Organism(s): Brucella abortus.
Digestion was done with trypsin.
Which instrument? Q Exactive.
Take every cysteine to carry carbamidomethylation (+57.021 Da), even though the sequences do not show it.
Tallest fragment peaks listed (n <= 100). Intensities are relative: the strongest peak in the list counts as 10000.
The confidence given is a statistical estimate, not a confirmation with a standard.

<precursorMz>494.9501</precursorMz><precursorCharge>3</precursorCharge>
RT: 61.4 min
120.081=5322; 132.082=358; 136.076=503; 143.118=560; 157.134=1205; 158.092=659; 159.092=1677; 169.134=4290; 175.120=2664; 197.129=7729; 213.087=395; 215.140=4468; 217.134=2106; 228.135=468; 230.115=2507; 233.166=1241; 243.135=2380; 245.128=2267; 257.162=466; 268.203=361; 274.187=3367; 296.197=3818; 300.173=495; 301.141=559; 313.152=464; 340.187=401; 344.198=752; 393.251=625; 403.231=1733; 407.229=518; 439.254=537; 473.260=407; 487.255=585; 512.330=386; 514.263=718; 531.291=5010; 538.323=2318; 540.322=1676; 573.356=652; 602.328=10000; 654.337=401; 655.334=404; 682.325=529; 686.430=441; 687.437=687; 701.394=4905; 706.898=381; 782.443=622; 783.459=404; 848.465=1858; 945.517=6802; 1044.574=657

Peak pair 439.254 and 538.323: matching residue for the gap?
Difference 99.069, in line with valine (V) (residue mass 99.068).

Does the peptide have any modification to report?
Modifications to report: none.

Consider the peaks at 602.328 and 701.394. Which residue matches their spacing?
For a gap of 99.066, the match is valine (V), with residue mass 99.068.

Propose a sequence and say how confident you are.
IEPVVPFVAQEVR (near certain, 99%)

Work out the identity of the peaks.
* 120.081 = imm. F
* 158.092 = y1-NH3
* 169.134 = PV-CO internal
* 175.120 = y1
* 197.129 = PV internal
* 215.140 = a2
* 217.134 = PF-CO internal
* 243.135 = b2
* 245.128 = PF internal
* 257.162 = y2-NH3
* 274.187 = y2
* 296.197 = PVV internal
* 340.187 = b3
* 344.198 = VPF internal
* 393.251 = PVVP internal
* 403.231 = y3
* 439.254 = b4
* 473.260 = y8++
* 514.263 = y4-NH3
* 531.291 = y4
* 538.323 = b5
* 540.322 = PVVPF internal
* 602.328 = y5
* 701.394 = y6
* 782.443 = b7
* 848.465 = y7
* 945.517 = y8
* 1044.574 = y9

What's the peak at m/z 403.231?
m/z 403.231 corresponds to y3, i.e. the last 3 residues (EVR), charge 1+.

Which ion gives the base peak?
m/z 602.328 is identified as y5, representing the last 5 residues (AQEVR), charge 1+.

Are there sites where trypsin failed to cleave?
None were missed.